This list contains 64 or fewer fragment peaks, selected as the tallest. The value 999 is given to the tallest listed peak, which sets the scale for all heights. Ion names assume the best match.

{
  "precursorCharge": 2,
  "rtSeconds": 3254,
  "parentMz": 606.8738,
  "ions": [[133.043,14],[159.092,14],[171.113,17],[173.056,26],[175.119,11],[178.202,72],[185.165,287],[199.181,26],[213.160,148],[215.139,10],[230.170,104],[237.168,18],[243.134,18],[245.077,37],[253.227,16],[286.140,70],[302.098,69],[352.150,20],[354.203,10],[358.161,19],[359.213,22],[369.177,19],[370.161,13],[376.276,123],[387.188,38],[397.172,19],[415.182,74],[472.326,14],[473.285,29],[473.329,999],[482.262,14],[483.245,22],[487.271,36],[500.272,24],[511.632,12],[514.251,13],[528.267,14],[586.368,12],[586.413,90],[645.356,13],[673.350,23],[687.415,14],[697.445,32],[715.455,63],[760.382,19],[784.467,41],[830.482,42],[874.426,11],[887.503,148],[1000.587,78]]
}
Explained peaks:
171.113  internal LG
173.056  internal GD
185.165  a2+
213.160  b2+
215.139  internal EL-CO
230.170  cleaved tag
243.134  internal EL
245.077  internal DE
286.140  internal LGD
302.098  internal GDE
358.161  internal DEL
376.276  y1+
415.182  internal LGDE
473.329  y2+
586.413  y3+
697.445  y4-H2O+
715.455  y4+
830.482  y5+
887.503  y6+
1000.587  y7+
Peptide: VILGDELPK[+229.1629]
Match confidence: 99%
Mods: a TMT 6/10/11-plex tag on K9; Molecular formula: C53[13C]4H98N11[15N]O16; Theoretical neutral mass: 1211.7328 Da; Bond coverage: 7 of 8; Protein match: Proteasome subunit beta type-9 (Psmb9, P28076); Protein positions: 207-215; Protein's organism: Mus musculus; Neutral mass: 1211.733 Da

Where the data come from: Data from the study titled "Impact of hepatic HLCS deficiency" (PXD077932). The analysed material came from Mus musculus. Experimental condition: run type: fraction series; material: liver; genotype: Hlcs floxed; time: 24 h fasted; tmt mix: eGFP-injected control and iCre-injected Hlcs liver knockout; fraction: 15. Enzyme used for proteolysis: trypsin. Measured on Orbitrap Fusion Lumos (HCD).